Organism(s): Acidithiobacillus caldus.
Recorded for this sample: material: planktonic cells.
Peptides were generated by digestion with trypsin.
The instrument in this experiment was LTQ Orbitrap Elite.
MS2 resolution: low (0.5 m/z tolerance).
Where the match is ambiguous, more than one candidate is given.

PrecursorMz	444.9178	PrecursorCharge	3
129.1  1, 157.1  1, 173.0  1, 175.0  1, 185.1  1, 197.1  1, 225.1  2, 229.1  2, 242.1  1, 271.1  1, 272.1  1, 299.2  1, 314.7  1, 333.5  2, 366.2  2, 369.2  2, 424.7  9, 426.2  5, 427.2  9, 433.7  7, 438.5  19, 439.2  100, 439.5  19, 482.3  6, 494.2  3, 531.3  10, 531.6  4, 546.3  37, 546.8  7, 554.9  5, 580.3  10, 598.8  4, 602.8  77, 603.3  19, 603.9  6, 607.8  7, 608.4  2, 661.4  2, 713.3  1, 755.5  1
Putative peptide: KLQDRIEQFR (0.99)
Elemental formula: C58H97N19O17
Mass error: +0.4 ppm
Share of listed intensity explained: 61%
Backbone bonds with an ion: 5 of 9
Source protein: Phage shock protein A (BAE27_15625, A0A1E7YIJ3)
Protein's organism: Acidithiobacillus caldus
Neutral mass: 1331.732 Da
Residues the ladder does not order: R5-F9
Fragment assignments:
129.1  1 "?", 157.1  1 "?", 173.0  1 "?", 175.0  1 "?", 185.1  1 "?", 197.1  1 "?", 225.1  2 "?", 229.1  2 "?", 242.1  1 "?", 271.1  1 "?", 272.1  1 "?", 299.2  1 "?", 314.7  1 "?", 333.5  2 "?", 366.2  2 "?", 369.2  2 "?", 424.7  9 "y6++", 426.2  5 "?", 427.2  9 "?", 433.7  7 "?", 438.5  19 "?", 439.2  100 "prec-H2O+++", 439.5  19 "?", 482.3  6 "y7++", 494.2  3 "?", 531.3  10 "?", 531.6  4 "?", 546.3  37 "y8++", 546.8  7 "?", 554.9  5 "?", 580.3  10 "b9++", 598.8  4 "?", 602.8  77 "y9++", 603.3  19 "?", 603.9  6 "?", 607.8  7 "?", 608.4  2 "?", 661.4  2 "?", 713.3  1 "?", 755.5  1 "?"